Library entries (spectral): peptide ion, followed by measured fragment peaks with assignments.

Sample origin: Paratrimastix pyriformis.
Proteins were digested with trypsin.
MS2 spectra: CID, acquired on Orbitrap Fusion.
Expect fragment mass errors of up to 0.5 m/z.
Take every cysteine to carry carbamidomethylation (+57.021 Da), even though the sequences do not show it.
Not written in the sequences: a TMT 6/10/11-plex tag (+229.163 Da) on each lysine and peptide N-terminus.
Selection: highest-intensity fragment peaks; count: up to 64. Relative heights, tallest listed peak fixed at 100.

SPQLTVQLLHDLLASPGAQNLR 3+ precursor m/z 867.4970
343.30 / 12
348.16 / 14
369.90 / 12
548.79 / 10
569.27 / 11
590.16 / 12
673.69 / 25
696.19 / 21
700.90 / 22
722.37 / 17
725.40 / 11
731.23 / 87 b(11)++
732.12 / 24
755.34 / 75 y(7)
756.36 / 22
776.35 / 27
781.39 / 10
782.48 / 11
787.91 / 88 b(12)++
789.84 / 18
825.81 / 10
828.55 / 22
829.48 / 23
830.54 / 14
832.61 / 10
838.18 / 16
840.40 / 11
842.38 / 69 y(8)
843.51 / 20 y(8) 13C
844.57 / 100 b(13)++
845.89 / 24
847.94 / 12
849.92 / 24
855.13 / 16
855.83 / 17
872.22 / 12
879.79 / 24
880.48 / 11 b(14)++
895.63 / 11
896.28 / 18
913.54 / 63 y(9)
914.71 / 36 y(9) 13C
916.00 / 13
923.65 / 32
944.23 / 11
949.17 / 10
954.45 / 13
1024.34 / 11
1026.68 / 28 y(10)
1030.70 / 19
1079.65 / 10 b(8)-NH3
1096.70 / 19 b(8)
1139.70 / 14 y(11)
1142.75 / 17 y(21)++
1156.57 / 13
1157.83 / 17
1204.38 / 13
1209.88 / 44 b(9)
1210.81 / 15 b(9) 13C
1254.79 / 19 y(12)
1343.11 / 16
1390.81 / 12
1391.87 / 51 y(13)
1392.89 / 12 y(13) 13C
Confidence: 0.99

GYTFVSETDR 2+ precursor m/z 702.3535
230.21 / 7
273.18 / 3 y(2)-NH3
287.27 / 7 b(1)
374.24 / 4 y(3)-NH3
391.26 / 20 y(3)
416.26 / 5
422.29 / 9 a(2)
442.85 / 6
450.29 / 11 b(2)
456.96 / 25
466.04 / 14
507.25 / 4
520.39 / 5 y(4)
523.29 / 3 a(3)
530.56 / 9
551.36 / 17 b(3)
590.32 / 5 y(5)-NH3
607.27 / 9 y(5)
620.48 / 3
635.91 / 12
652.07 / 6
653.53 / 5
654.46 / 5
670.33 / 22 a(4)
671.29 / 7
680.34 / 50 b(4)-H2O
681.50 / 10 b(4)-H2O 13C
684.32 / 5
687.33 / 9
689.09 / 11
693.53 / 100 p-H2O++
744.19 / 6
769.60 / 10
796.52 / 5
797.45 / 36 b(5)
801.74 / 7
834.35 / 8
853.45 / 12 y(7)
865.40 / 4
866.33 / 8
884.53 / 20 b(6)
921.55 / 4
930.23 / 43
953.04 / 5
954.56 / 19 y(8)
966.15 / 3
975.61 / 4
979.88 / 5
985.53 / 4 a(7)
995.53 / 6 b(7)-H2O
1013.50 / 30 b(7)
1014.15 / 5
1114.81 / 7
1117.52 / 7 y(9)
1174.75 / 13
1211.62 / 3 b(9)-H2O
1229.75 / 68 b(9)
1230.70 / 8 b(9) 13C
1231.67 / 3
1245.76 / 9
1246.73 / 13
1247.67 / 34
1248.67 / 24
1249.75 / 14
Confidence: 0.99

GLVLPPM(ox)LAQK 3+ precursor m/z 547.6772
229.24 / 7
247.25 / 13
252.65 / 8 y(2)++
342.18 / 16
344.55 / 15
355.23 / 12 b(5)++
376.33 / 53 y(1)
377.27 / 11 y(1) 13C
378.71 / 9
394.37 / 31
416.16 / 7
438.58 / 7
445.34 / 17
452.28 / 10
455.34 / 9
464.87 / 7
469.27 / 13
470.39 / 10
474.63 / 8
477.35 / 38 b(7)++
484.95 / 7
486.36 / 10 y(2)-H2O
487.40 / 9
489.29 / 8
494.06 / 14
495.10 / 100
496.20 / 9
499.34 / 15 b(3)
503.36 / 16
504.34 / 75 y(2)
506.67 / 12
507.38 / 11
510.21 / 11
511.40 / 7
515.33 / 60 y(7)++
520.27 / 8
526.01 / 49
529.98 / 29
533.79 / 61 b(8)++
535.51 / 9
536.30 / 16
537.20 / 13
538.12 / 25
539.04 / 57
541.46 / 23
561.23 / 27
562.13 / 10
569.36 / 56 b(9)++
570.44 / 7
571.93 / 8 y(8)++
574.41 / 9
575.34 / 41 y(3)
576.30 / 17 y(3) 13C
584.92 / 10
611.31 / 8
612.42 / 99 b(4)
613.31 / 13 b(4) 13C
632.69 / 28
654.23 / 8
688.62 / 9
701.34 / 31
848.48 / 10
866.24 / 10
953.45 / 8 b(7)
Confidence: 0.99